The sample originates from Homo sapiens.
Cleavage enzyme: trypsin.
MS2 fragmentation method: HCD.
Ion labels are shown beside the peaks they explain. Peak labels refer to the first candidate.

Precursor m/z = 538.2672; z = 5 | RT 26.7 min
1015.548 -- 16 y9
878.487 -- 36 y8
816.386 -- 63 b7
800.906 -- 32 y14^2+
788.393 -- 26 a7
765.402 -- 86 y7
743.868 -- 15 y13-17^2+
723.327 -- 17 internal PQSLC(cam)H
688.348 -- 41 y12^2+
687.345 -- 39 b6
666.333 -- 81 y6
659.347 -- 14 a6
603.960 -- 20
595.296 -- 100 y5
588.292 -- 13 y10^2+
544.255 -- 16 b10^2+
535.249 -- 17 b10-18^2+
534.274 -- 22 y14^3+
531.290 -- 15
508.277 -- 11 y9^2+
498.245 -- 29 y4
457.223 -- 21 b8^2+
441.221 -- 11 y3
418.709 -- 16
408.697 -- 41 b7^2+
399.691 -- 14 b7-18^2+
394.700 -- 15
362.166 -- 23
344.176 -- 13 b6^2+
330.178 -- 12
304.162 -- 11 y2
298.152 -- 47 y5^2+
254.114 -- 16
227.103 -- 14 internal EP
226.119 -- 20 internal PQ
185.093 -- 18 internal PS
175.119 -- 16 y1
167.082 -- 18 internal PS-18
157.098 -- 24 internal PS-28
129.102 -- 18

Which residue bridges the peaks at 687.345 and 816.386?
A difference of 129.041 is observed; it matches glutamate (E), residue mass 129.043.

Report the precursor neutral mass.
2686.300 Da. Working: subtract the proton mass 1.00728 from the m/z, then multiply by 5.

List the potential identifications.
1. KRGESEEPSSPQSLC(cam)HLVAPGHER	99%

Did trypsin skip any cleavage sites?
2: after K1 and R2.

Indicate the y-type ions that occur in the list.
y1, y2, y3, y4, y5, y6, y7, y8, y9, y10, y12 and y14.